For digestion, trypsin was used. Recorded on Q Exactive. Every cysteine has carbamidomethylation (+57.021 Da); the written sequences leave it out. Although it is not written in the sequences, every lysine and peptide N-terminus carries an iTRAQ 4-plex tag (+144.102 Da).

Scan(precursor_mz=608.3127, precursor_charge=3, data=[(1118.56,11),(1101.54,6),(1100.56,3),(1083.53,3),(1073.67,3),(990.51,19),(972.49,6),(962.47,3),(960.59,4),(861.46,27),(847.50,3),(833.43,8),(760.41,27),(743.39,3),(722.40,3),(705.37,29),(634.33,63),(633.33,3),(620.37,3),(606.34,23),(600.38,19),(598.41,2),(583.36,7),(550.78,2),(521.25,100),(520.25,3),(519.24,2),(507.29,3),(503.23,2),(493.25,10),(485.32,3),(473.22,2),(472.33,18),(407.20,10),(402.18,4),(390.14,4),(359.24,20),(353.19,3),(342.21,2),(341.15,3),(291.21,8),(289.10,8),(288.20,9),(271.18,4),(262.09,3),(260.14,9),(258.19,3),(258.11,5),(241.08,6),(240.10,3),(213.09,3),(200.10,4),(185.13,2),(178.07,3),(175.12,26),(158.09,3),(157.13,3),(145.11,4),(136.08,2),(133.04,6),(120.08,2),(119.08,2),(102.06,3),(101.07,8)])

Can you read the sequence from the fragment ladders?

The precursor is at m/z 608.3127, its charge is 3+, and its neutral mass is 1821.916 Da.

Start at 19.018 (water plus a proton) and follow the y series from the C-terminus:
y1 175.12: +156.10 = R
y2 288.20: +113.08 = L/I
y3 359.24: +71.04 = A
y4 472.33: +113.09 = L/I
y5 600.38: +128.05 = Q
y6 760.41: +160.03 = C(+57.02)
y7 861.46: +101.05 = T
y8 990.51: +129.05 = E
y9 1118.56: +128.05 = Q
Step from the final y ion to the whole peptide (MH+): 704.36 = a stretch that the mass alone does not identify

For the b series, read from the N-terminus and start from a proton (1.007):
b1 260.14: +259.13 = D with the terminal +144.10
b2 407.20: +147.06 = F
b3 521.25: +114.05 = N
b4 634.33: +113.08 = L/I
b5 705.37: +71.04 = A
b6 833.43: +128.06 = Q
b7 962.47: +129.04 = E

The assignment is DFNLAQETCQLAIR, and calculation gives its mass as 1821.917 Da. The steps do not tell L from I, so the letters chosen there are not shown by the ladders.

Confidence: very strong
Peak assignments:
175.12: y1
288.20: y2
359.24: y3
472.33: y4
600.38: y5
760.41: y6
861.46: y7
990.51: y8
1118.56: y9
260.14: b1
407.20: b2
521.25: b3
634.33: b4
705.37: b5
833.43: b6
962.47: b7
158.09: y1-NH3
271.18: y2-NH3
342.21: y3-NH3
583.36: y5-NH3
743.39: y6-NH3
972.49: y8-H2O
1100.56: y9-H2O
1101.54: y9-NH3
550.78: y9-H2O 2+
503.23: b3-H2O
493.25: a3
606.34: a4
157.13: int LA-CO
185.13: int LA
200.10: int AQ
240.10: int QE-H2O
258.11: int QE
262.09: int TC
289.10: int CQ
390.14: int TCQ
402.18: int CQL
473.22: int CQLA
101.07: imm(Q)
102.06: imm(E)
120.08: imm(F)
133.04: imm(C(cam))
145.11: tag ion